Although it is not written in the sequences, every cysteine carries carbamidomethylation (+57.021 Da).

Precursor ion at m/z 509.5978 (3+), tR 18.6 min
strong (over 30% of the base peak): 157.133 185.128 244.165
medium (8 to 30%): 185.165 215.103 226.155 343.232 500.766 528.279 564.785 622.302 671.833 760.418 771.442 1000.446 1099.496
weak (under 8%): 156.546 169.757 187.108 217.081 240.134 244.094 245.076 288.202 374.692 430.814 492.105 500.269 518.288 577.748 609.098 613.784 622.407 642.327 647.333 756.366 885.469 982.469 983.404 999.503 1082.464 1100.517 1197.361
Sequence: ALVDENNGENKVPK
Match confidence: 99%
Alternatives: nothing close
PTMs: none
Formula: C64H107N19O24
Calculated mass: 1525.7736 Da
Precursor error: -1.4 ppm
Intensity explained: 72%
Bond coverage: 8 of 13
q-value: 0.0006
Order not fixed by the main ion series: A1-L2, G8-K11, P13-K14
Annotation:
mz,ion
157.133,a2
185.128,b2
187.108,internal-VD-CO
215.103,internal-VD
217.081,internal-DE-CO
226.155,y2-H2O
244.094,internal-EN
244.165,y2
245.076,internal-DE
343.232,y3
500.269,y9 2+
564.785,y10 2+
613.784,y11-NH3 2+
622.302,y11 2+
642.327,b12 2+
671.833,y12 2+
756.366,b7
771.442,y7
885.469,y8
999.503,y9

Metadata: Experimental condition: organism: Plasmodium falciparum. Protease used: trypsin. Fragmented by HCD.